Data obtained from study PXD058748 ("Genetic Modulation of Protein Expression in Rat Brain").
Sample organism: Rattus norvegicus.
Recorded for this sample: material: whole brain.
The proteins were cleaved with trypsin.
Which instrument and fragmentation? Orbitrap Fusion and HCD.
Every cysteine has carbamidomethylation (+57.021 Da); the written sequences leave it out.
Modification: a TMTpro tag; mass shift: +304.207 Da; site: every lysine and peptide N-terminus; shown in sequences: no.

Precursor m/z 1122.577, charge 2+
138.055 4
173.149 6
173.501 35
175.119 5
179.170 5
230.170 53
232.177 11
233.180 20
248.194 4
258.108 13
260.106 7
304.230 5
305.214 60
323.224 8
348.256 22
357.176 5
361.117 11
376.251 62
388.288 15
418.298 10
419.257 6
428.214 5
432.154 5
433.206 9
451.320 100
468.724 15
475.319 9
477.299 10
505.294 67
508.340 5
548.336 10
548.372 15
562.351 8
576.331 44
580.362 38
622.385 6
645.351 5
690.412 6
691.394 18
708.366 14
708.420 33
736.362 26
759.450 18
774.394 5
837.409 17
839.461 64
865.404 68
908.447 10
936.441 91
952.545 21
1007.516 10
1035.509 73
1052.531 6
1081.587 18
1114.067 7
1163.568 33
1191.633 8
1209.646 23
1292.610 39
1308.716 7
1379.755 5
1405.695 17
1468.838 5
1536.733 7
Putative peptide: AEACEAVQEIMQEK
Assignment confidence: 99%
PTMs: only the fixed ones
Chemical formula: C82[13C]14H160N20[15N]4O32S2
Theoretical neutral mass: 2243.1423 Da
Backbone bonds with an ion: 13 of 13
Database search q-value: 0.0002
Observed mass: 2243.139 Da
Peak identities: internal-QE 258.11, internal-MQ 260.11, whole tag 305.21, a1 348.26, internal-VQE 357.18, internal-EAC 361.12, b1 376.25, internal-EAVQ 428.21, internal-ACEA 432.15, y1 451.32, a2 477.30, b2 505.29, a3 548.34, y2-H2O 562.35, b3 576.33, y2 580.36, y3-H2O 690.41, y3-NH3 691.39, a4 708.37, y3 708.42, b4 736.36, a5 837.41, y4 839.46, b5 865.40, a6 908.45, b6 936.44, y5 952.55, a7 1007.52, b7 1035.51, y6 1081.59, prec-NH3²⁺ 1114.07, b8 1163.57, y7-H2O 1191.63, y7 1209.65, b9 1292.61, y8 1308.72, y9 1379.76, b10 1405.70, b11 1536.73